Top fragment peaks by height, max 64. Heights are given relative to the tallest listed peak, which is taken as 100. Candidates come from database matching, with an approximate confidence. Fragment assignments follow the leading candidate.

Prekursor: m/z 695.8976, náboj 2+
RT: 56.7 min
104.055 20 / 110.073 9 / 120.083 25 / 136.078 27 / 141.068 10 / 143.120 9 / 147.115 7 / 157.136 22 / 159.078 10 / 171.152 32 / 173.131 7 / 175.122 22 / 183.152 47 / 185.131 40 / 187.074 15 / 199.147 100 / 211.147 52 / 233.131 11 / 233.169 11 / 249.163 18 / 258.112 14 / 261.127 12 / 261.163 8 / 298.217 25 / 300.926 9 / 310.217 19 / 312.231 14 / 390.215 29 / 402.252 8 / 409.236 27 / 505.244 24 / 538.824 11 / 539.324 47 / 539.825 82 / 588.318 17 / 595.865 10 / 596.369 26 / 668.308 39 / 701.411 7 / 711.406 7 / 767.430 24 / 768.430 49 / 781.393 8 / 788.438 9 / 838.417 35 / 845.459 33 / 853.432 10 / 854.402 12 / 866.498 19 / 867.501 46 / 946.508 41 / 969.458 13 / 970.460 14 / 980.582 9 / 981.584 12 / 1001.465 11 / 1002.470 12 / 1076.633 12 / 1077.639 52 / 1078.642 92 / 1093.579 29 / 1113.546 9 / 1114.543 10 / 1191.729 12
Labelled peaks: y1 +R 175.122, y3 +NL 402.252, y5 +AD 588.318, y7 +SI 788.438, y8 +G 845.459, y9 +T 946.508, y10 +F 1093.579, b2 +AL 185.131, b3 +L 298.217, a2 157.136, imm. F 120.083
Likeliest peptide: ALLFTGSIADNLR (high)
Mods: none; Molecular formula: C62H103N17O19; Share of listed intensity explained: 18%; Backbone bonds with an ion: 8 of 12; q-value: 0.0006; Observed mass: 1389.781 Da

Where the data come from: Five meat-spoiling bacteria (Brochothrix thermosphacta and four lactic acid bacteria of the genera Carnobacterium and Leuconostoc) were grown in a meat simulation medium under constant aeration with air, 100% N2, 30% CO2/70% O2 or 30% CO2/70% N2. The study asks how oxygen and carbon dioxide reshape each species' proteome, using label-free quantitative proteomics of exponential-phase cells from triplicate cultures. Experimental condition: material: bacterial cells; medium: meat simulation medium; time: exponential growth phase. Cleaved with trypsin. Data were collected with HCD fragmentation on Q Exactive HF-X.